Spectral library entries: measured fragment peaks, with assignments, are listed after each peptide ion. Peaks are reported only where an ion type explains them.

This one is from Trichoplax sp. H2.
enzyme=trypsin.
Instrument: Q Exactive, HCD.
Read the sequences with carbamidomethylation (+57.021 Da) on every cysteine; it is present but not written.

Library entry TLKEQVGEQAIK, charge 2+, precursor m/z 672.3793
• 101.071 → 3.3 immonium Q
• 129.102 → 100.0 y1-H2O
• 130.086 → 10.9 y1-NH3
• 147.113 → 22.2 y1
• 185.128 → 3.5 internal AI
• 187.144 → 38.5 a2
• 215.139 → 11.1 b2
• 240.133 → 3.8 internal KE-H2O
• 242.185 → 5.0 y2-H2O
• 258.144 → 7.9 internal KE
• 260.197 → 5.2 y2
• 331.233 → 4.4 y3
• 386.163 → 2.3 internal GEQA
• 441.283 → 2.5 y4-H2O
• 454.262 → 3.0 b4-H2O
• 459.292 → 3.5 y4
• 472.274 → 11.0 b4
• 565.315 → 33.0 y10^2+
• 621.852 → 2.7 y11^2+
• 645.352 → 13.3 y6
• 744.419 → 11.0 y7
• 855.451 → 8.9 y8-NH3
• 872.474 → 13.0 y8
• 983.506 → 4.4 y9-H2O
• 1001.525 → 28.7 y9
• 1129.605 → 4.9 y10
Confidence: firm, 99%

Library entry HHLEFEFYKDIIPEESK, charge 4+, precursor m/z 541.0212
• 199.106 → 17.6 internal PE-CO
• 201.122 → 16.9 internal DI-CO
• 227.101 → 22.2 internal PE
• 229.117 → 7.3 internal DI
• 234.144 → 26.3 y2
• 244.127 → 8.4 internal KD
• 251.148 → 3.7 internal HL
• 275.123 → 34.6 b2
• 286.138 → 7.9 y5-H2O^2+
• 295.141 → 28.3 y5^2+
• 345.176 → 21.0 y3-H2O
• 356.142 → 20.1 internal PEE
• 357.210 → 10.5 internal KDI
• 363.185 → 15.0 y3
• 370.196 → 10.2 b3-H2O
• 397.182 → 7.7 b6^2+
• 407.190 → 3.3 internal YKD
• 443.174 → 7.7 internal PEES
• 474.217 → 5.9 y4-H2O
• 492.226 → 11.5 y4
• 517.247 → 17.4 b4
• 520.272 → 3.3 internal YKDI
• 571.267 → 9.9 y5-H2O
• 589.279 → 100.0 y5
• 664.318 → 9.8 b5
• 664.803 → 11.0 b10-H2O^2+
• 673.808 → 54.6 b10^2+
• 730.350 → 18.4 b11^2+
• 793.357 → 7.4 b6
• 940.423 → 11.7 b7
• 1103.483 → 11.4 b8
Confidence: firm, 99%

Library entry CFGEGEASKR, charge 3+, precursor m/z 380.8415
• 84.045 → 55.5 immonium E-H2O
• 84.081 → 96.2 immonium K-NH3
• 102.055 → 59.1 immonium E
• 112.087 → 8.3 immonium R-NH3
• 120.081 → 97.4 immonium F
• 133.043 → 66.0 a1
• 175.119 → 100.0 y1
• 231.144 → 37.0 y4^2+
• 244.093 → 8.2 internal GEG
• 280.111 → 82.2 a2
• 286.661 → 10.1 y5-H2O^2+
• 295.668 → 6.3 y5^2+
• 303.212 → 9.3 y2
• 308.105 → 6.4 b2
• 324.177 → 42.2 y6^2+
• 388.696 → 7.2 y7^2+
• 390.244 → 46.2 y3
• 417.209 → 56.6 y8^2+
• 461.281 → 52.6 y4
• 629.334 → 8.0 y6-H2O
• 647.346 → 67.1 y6
Confidence: firm, 99%